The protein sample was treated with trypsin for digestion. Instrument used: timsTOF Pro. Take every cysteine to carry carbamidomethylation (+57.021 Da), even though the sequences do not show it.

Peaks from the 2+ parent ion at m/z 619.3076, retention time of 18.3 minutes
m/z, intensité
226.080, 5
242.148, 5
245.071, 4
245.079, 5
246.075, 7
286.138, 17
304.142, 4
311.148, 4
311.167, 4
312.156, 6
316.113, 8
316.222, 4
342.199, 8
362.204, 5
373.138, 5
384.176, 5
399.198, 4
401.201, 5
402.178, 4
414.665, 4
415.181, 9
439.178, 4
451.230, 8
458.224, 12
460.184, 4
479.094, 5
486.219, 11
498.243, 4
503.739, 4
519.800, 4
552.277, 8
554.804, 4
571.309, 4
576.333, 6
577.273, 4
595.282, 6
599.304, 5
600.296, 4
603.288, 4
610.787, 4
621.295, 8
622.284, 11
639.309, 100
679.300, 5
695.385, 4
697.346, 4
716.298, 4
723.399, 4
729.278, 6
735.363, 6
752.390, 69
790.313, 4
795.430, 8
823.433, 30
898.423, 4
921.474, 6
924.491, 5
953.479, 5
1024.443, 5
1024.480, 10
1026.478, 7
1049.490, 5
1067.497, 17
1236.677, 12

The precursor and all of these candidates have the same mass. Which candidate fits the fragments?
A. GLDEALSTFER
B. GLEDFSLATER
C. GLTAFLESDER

GLDEALSTFER, option A.

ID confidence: very high
Annotated peaks: {"b3": 286.138, "internal-DEA": 316.113, "internal-EALS": 401.201, "b4": 415.181, "y3": 451.230, "a5": 458.224, "b5": 486.219, "y4": 552.277, "a6": 571.309, "b6": 599.304, "prec-NH3++": 610.787, "y5-H2O": 621.295, "y5-NH3": 622.284, "y5": 639.309, "y6-NH3": 735.363, "y6": 752.390, "y7": 823.433, "y9-H2O": 1049.490, "y9": 1067.497}